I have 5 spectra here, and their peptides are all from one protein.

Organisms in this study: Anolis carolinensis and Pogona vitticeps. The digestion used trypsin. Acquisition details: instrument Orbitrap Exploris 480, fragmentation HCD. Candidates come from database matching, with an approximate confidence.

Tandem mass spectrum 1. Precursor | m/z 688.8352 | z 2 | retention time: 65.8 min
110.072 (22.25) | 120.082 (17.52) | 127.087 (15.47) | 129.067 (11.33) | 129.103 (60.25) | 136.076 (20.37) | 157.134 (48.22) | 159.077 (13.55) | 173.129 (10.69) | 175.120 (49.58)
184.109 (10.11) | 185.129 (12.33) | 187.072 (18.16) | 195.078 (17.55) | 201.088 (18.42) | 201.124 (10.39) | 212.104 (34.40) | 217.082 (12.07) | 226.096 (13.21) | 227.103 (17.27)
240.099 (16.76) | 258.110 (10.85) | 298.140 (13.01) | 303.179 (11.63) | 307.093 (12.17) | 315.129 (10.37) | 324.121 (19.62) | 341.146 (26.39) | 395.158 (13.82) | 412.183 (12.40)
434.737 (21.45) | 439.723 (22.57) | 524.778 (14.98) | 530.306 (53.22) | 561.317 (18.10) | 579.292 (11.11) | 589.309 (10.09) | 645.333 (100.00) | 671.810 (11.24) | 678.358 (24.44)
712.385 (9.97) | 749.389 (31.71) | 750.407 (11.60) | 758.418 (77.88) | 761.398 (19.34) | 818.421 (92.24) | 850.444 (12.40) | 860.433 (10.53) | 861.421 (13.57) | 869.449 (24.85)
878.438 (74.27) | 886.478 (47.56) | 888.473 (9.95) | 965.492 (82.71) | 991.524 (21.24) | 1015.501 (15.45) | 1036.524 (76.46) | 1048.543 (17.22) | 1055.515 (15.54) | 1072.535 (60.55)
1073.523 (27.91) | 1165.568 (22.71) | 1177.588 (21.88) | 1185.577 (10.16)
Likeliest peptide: NPEAFGAEC(cam)LIR, near certain, 99%
Matched peaks: 120.082 Imm-F, 175.120 y1, 184.109 a2, 195.078 b2-NH3, 212.104 b2, 240.099 internal GAE-H2O, 258.110 internal GAE, 298.140 internal PEA, 324.121 b3-NH3, 341.146 b3, 395.158 b4-NH3, 412.183 b4, 561.317 y4, 761.398 y6, 818.421 y7, 965.492 y8, 1036.524 y9, 1165.568 y10

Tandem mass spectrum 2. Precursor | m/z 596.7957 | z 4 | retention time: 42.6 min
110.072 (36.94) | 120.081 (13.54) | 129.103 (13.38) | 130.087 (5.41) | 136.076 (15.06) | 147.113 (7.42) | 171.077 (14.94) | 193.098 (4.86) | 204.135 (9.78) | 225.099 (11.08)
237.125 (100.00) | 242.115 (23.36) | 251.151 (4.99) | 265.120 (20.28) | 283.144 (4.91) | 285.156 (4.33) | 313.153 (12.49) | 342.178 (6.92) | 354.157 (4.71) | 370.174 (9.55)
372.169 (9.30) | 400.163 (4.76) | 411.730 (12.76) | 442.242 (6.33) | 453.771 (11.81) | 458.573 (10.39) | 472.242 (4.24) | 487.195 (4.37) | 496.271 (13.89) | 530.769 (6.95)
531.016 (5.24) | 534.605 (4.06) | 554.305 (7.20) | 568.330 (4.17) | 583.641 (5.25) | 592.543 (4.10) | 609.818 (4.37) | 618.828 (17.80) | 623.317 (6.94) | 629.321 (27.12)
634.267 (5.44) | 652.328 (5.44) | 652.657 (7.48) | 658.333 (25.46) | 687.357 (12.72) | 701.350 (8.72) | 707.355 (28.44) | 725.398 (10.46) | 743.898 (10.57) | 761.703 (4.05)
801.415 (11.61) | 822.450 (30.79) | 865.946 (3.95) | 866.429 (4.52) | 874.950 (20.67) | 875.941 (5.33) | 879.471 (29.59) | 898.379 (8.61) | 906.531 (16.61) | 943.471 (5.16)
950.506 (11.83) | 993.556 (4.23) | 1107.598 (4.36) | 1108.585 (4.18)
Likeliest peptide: TYFSHFDLHENSPQIRAHGK, near certain, 99%
Matched peaks: 110.072 Imm-H, 120.081 Imm-F, 129.103 y1-H2O, 130.087 y1-NH3, 136.076 Imm-Y, 147.113 y1, 204.135 y2, 225.099 internal SH, 237.125 a2, 251.151 internal LH, 265.120 b2, 313.153 internal SPQ, 354.157 internal FSH-H2O, 372.169 internal FSH, 400.163 internal HFD, 453.771 y8++, 458.573 y12+++, 487.195 internal SHFD, 496.271 y13+++, 530.769 y18++++, 531.016 y18++++ isotope, 534.605 y14+++, 554.305 y10++, 568.330 y5, 583.641 y15+++, 592.543 p-NH3++++, 609.818 y11-H2O++, 618.828 y11++, 629.321 y16+++, 658.333 y17+++, 687.357 y12++, 707.355 y18+++, 743.898 y13++, 761.703 y19+++, 801.415 y14++, 865.946 y15-H2O++, 866.429 y15-NH3++, 874.950 y15++, 898.379 b7, 906.531 y8, 943.471 y16++, 993.556 y9, 1107.598 y10

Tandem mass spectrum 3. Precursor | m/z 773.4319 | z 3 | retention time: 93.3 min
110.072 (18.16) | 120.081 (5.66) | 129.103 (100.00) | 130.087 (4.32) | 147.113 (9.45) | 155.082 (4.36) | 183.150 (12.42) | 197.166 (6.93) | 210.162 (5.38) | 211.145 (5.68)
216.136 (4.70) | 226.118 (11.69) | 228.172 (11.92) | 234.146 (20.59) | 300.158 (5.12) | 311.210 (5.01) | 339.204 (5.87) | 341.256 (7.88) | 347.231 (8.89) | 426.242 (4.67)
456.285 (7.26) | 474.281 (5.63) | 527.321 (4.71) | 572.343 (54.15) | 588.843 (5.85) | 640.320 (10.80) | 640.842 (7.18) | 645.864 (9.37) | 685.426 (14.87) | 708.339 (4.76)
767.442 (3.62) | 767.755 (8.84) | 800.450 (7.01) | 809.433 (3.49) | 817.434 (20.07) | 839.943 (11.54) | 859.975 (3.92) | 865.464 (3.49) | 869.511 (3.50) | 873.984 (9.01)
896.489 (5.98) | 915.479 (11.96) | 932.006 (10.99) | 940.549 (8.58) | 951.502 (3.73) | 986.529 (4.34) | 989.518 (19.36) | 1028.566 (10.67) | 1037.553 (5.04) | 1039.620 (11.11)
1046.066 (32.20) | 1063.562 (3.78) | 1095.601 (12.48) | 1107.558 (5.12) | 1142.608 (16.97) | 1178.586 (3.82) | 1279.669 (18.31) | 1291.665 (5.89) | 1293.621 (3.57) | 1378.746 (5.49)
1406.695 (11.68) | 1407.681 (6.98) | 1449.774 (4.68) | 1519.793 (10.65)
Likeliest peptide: KVIDALTQAVHNLDDIPGALSK, near certain, 99%
Matched peaks: 110.072 Imm-H, 129.103 y1-H2O, 130.087 y1-NH3, 147.113 y1, 155.082 internal PG, 210.162 b2-H2O, 211.145 b2-NH3, 216.136 y2-H2O, 226.118 internal PGA, 228.172 b2, 234.146 y2, 300.158 internal IDA, 339.204 internal IPGA, 341.256 b3, 347.231 y3, 456.285 b4, 527.321 b5, 572.343 y6, 588.843 b11++, 645.864 b12++, 685.426 y7, 767.755 p-NH3+++, 800.450 y8, 817.434 b15++, 839.943 y16++, 865.464 b16-NH3++, 869.511 b8, 873.984 b16++, 896.489 y17++, 915.479 y9, 932.006 y18++, 940.549 b9, 986.529 b19++, 989.518 y19++, 1028.566 y10, 1037.553 y20-NH3++, 1039.620 b10, 1046.066 y20++, 1095.601 y21++, 1142.608 y11, 1279.669 y12, 1378.746 y13, 1449.774 y14

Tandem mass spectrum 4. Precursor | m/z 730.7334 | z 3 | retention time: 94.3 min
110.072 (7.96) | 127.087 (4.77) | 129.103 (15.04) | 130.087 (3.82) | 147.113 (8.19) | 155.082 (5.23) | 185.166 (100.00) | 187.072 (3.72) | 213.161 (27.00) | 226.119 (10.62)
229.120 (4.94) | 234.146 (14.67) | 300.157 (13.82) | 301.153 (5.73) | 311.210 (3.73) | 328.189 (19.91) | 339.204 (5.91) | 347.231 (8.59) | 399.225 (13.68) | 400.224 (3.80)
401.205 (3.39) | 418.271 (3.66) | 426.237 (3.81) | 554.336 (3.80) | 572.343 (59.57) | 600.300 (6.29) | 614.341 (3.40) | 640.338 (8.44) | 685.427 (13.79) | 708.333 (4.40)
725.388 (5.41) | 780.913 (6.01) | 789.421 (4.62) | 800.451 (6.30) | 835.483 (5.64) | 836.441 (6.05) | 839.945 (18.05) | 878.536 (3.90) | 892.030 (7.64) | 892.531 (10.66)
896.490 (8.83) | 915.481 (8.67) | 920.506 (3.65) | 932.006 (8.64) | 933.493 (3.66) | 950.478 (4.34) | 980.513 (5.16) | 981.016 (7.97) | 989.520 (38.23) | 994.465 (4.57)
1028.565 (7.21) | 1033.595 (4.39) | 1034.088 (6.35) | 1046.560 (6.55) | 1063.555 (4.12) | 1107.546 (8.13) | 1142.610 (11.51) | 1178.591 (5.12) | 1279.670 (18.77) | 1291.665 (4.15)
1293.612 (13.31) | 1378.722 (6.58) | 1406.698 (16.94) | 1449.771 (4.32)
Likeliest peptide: VIDALTQAVHNLDDIPGALSK, near certain, 99%
Matched peaks: 110.072 Imm-H, 127.087 internal PG-CO, 129.103 y1-H2O, 130.087 y1-NH3, 147.113 y1, 155.082 internal PG, 185.166 a2, 187.072 internal DA, 213.161 b2, 226.119 internal PGA, 229.120 internal ID, 234.146 y2, 300.157 internal IDA, 301.153 internal TQA, 328.189 b3, 339.204 internal IPGA, 347.231 y3, 399.225 b4, 400.224 internal TQAV, 401.205 internal DALT, 418.271 y4, 426.237 internal PGALS, 554.336 y6-H2O, 572.343 y6, 640.338 y12++, 685.427 y7, 725.388 y14++, 780.913 y15-NH3++, 789.421 y15++, 800.451 y8, 839.945 y16++, 896.490 y17++, 915.481 y9, 932.006 y18++, 980.513 y19-H2O++, 981.016 y19-NH3++, 989.520 y19++, 1028.565 y10, 1142.610 y11, 1279.670 y12, 1449.771 y14

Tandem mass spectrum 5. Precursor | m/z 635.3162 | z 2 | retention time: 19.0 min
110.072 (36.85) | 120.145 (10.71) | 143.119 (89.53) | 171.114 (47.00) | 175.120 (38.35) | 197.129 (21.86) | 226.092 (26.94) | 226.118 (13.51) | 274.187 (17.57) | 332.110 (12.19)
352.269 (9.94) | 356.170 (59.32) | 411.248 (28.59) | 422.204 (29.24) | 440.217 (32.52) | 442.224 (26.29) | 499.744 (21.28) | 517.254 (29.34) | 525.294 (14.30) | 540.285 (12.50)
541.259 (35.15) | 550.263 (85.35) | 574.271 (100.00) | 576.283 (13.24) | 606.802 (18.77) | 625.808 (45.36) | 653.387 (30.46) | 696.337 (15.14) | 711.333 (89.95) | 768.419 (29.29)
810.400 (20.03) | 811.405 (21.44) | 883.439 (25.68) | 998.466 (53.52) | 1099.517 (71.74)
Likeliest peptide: GLTDDDKNHVR, near certain, 99%
Matched peaks: 110.072 Imm-H, 143.119 a2, 171.114 b2, 175.120 y1, 274.187 y2, 332.110 internal TDD, 411.248 y3, 442.224 y7++, 499.744 y8++, 525.294 y4, 541.259 y9-H2O++, 550.263 y9++, 606.802 y10++, 653.387 y5, 768.419 y6, 883.439 y7, 998.466 y8, 1099.517 y9

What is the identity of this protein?
Hemoglobin subunit alpha-1-like (LOC110089136, A0ABM5F137, Pogona vitticeps).

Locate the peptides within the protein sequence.
GLTDDDKNHVR (2-12), NPEAFGAECLIR (21-32), TYFSHFDLHENSPQIRAHGK (42-61), KVIDALTQAVHNLDDIPGALSK (62-83), VIDALTQAVHNLDDIPGALSK (63-83).

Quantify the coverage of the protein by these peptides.
Coverage 46% (65/142 residues).